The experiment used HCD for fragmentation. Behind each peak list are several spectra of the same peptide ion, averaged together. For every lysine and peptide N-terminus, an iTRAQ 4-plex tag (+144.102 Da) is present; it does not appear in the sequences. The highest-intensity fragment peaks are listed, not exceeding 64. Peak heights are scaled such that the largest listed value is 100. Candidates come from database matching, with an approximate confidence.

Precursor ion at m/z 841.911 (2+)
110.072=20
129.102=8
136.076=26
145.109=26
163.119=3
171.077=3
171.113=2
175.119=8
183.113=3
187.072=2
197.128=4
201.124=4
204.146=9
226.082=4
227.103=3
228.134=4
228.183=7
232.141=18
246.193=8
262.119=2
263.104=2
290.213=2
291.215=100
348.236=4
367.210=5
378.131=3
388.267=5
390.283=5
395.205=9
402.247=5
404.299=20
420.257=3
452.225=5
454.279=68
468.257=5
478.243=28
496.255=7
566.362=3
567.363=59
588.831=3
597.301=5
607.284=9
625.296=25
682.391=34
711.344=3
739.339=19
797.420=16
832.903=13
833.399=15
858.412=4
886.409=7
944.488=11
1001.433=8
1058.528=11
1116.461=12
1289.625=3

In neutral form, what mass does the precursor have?
Taking the proton mass 1.00728 off the m/z and then multiplying by 2 gives 1681.807 Da.

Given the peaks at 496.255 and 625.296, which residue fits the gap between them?
Measured gap 129.041 versus residue mass 129.043: a match to glutamate (E).

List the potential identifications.
1) SYTENFDDLYK, confident, 99%

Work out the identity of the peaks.
291.215 y1; 454.279 y2; 567.363 y3; 682.391 y4; 797.420 y5; 944.488 y6; 1058.528 y7; 232.141 b1; 395.205 b2; 496.255 b3; 625.296 b4; 739.339 b5; 886.409 b6; 1001.433 b7; 1116.461 b8; 478.243 b3-H2O; 607.284 b4-H2O; 204.146 a1; 367.210 a2; 468.257 a3; 597.301 a4; 711.344 a5; 858.412 a6; 832.903 parent-H2O^2; 833.399 parent-NH3^2; 262.119 int(NF); 263.104 int(FD); 378.131 int(FDD); 136.076 imm Y; 145.109 intact tag

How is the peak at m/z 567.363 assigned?
That's y3 at m/z 567.363, in other words the last 3 residues (LYK), charge 1+.